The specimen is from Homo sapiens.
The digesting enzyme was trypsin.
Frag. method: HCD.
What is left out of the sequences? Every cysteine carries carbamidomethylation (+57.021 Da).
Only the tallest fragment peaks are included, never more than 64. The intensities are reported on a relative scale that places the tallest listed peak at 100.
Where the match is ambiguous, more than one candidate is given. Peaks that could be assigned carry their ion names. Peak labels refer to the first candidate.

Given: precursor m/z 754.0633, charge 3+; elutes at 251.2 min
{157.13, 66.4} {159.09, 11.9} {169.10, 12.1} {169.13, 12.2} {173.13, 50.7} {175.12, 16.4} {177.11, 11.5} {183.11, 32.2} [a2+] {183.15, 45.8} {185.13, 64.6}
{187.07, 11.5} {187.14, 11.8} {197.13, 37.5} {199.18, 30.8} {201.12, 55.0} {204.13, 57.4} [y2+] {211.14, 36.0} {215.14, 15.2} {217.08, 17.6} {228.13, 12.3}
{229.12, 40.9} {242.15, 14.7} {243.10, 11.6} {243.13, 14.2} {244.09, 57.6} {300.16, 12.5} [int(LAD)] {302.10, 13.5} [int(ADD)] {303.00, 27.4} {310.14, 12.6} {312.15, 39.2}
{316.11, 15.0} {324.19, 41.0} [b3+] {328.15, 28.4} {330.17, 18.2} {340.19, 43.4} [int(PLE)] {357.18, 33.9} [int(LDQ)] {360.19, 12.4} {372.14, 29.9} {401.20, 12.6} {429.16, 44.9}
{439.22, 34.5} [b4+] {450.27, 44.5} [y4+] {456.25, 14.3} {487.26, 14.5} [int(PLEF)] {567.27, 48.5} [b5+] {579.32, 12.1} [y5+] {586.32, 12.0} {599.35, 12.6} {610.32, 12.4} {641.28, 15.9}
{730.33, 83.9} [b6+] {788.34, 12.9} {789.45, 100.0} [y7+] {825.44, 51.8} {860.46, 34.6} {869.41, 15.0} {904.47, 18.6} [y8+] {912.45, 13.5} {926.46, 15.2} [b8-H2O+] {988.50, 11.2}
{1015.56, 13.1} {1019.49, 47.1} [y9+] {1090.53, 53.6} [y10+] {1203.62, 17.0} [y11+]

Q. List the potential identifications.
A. (-17.03)-QVLDQYLTLLADDPLEFVGK (confidence 99%)

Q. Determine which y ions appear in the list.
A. y2, y4, y5, y7, y8, y9, y10 and y11.

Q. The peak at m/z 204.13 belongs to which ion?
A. The peak at m/z 204.13 comes from y2+, that is, the last 2 residues (GK), charge 1+.

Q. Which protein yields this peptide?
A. DNA-directed RNA polymerase III subunit RPC3 (POLR3C, Q9BUI4), residues 306 to 325.